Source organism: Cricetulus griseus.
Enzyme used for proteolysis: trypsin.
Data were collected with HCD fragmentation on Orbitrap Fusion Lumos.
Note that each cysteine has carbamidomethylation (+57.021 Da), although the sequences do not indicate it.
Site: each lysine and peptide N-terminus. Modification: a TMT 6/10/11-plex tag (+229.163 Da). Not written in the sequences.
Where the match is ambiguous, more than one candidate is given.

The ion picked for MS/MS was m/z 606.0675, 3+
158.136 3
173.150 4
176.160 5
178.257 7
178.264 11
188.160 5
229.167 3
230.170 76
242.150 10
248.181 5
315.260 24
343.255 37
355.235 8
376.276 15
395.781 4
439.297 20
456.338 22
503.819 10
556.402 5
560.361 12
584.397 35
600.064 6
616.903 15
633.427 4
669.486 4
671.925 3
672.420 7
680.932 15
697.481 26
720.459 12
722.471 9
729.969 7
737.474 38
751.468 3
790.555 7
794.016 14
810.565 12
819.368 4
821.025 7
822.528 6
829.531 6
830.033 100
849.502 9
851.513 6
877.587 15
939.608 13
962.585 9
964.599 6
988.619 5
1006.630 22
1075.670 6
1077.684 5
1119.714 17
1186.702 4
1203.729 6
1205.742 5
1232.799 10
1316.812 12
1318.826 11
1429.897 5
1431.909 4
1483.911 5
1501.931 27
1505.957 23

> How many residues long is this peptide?
Residue count: 10.

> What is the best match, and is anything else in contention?
ILQLIESGKK, probability 0.99

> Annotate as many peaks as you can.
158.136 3 ?
173.150 4 ?
176.160 5 ?
178.257 7 ?
178.264 11 ?
188.160 5 ?
229.167 3 ?
230.170 76 cleaved tag
242.150 10 int. LQ
248.181 5 ?
315.260 24 a1
343.255 37 b1
355.235 8 int. LQL
376.276 15 y1
395.781 4 y3^2
439.297 20 y4^2
456.338 22 b2
503.819 10 y5^2
556.402 5 a3
560.361 12 y6^2
584.397 35 b3
600.064 6 parent-H2O^3
616.903 15 y7^2
633.427 4 ?
669.486 4 a4
671.925 3 y8-H2O^2
672.420 7 y8-NH3^2
680.932 15 y8^2
697.481 26 b4
720.459 12 ?
722.471 9 ?
729.969 7 ?
737.474 38 y9^2
751.468 3 ?
790.555 7 y3
794.016 14 ?
810.565 12 b5
819.368 4 ?
821.025 7 ?
822.528 6 ?
829.531 6 ?
830.033 100 ?
849.502 9 ?
851.513 6 ?
877.587 15 y4
939.608 13 b6
962.585 9 ?
964.599 6 ?
988.619 5 y5-H2O
1006.630 22 y5
1075.670 6 ?
1077.684 5 ?
1119.714 17 y6
1186.702 4 ?
1203.729 6 ?
1205.742 5 ?
1232.799 10 y7
1316.812 12 ?
1318.826 11 ?
1429.897 5 ?
1431.909 4 ?
1483.911 5 ?
1501.931 27 ?
1505.957 23 ?

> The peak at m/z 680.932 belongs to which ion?
The identity of the m/z 680.932 peak is y8^2: the last 8 residues (QLIESGKK), charge 2+.

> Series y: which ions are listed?
y1, y3, y4, y5, y6, y7, y8 and y9.

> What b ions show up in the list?
b1, b2, b3, b4, b5 and b6.